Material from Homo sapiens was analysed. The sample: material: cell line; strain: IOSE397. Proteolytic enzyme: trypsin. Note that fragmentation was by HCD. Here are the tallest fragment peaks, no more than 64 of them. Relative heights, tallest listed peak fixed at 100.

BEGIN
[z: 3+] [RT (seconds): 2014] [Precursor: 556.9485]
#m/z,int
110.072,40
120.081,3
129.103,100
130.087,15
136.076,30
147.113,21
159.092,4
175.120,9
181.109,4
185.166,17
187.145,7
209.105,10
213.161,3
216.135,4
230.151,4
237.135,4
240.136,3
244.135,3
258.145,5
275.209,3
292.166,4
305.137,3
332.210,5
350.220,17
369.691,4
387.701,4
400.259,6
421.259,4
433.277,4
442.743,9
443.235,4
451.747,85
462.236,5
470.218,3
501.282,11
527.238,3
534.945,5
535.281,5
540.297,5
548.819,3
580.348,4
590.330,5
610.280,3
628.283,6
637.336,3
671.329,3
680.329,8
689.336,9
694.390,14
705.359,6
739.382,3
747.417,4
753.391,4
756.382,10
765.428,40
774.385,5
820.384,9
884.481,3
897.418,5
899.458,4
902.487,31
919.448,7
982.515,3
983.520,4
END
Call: YKENSKVDDKWEK (confidence 99%)
Modifications: none; Formula: C74H113N19O25; Calculated monoisotopic mass: 1667.8155 Da; Precursor mass error: +4.9 ppm; Intensity explained: 35%; Protein match: Vacuolar protein sorting-associated protein 35 (VPS35, Q96QK1); Residues: 543-555; Taxon: Homo sapiens; Observed mass: 1667.824 Da
Marked peaks: y1-H2O at 129.103, y1-NH3 at 130.087, imm Y at 136.076, y1 at 147.113, imm W at 159.092, y2-H2O at 258.145, b2 at 292.166, y3 at 462.236, y4 at 590.330, y11-H2O^2 at 680.329, y11^2 at 689.336, y5 at 705.359, y12^2 at 753.391, y6 at 820.384, y7 at 919.448
Probably co-isolated: LVHANFGTKK/2 at m/z 557.83, with b2 at 213.161, y2 at 275.209, b3 at 350.220, b4 at 421.259, y4 at 433.277, y5 at 580.348, y6 at 694.390, y7 at 765.428, y8 at 902.487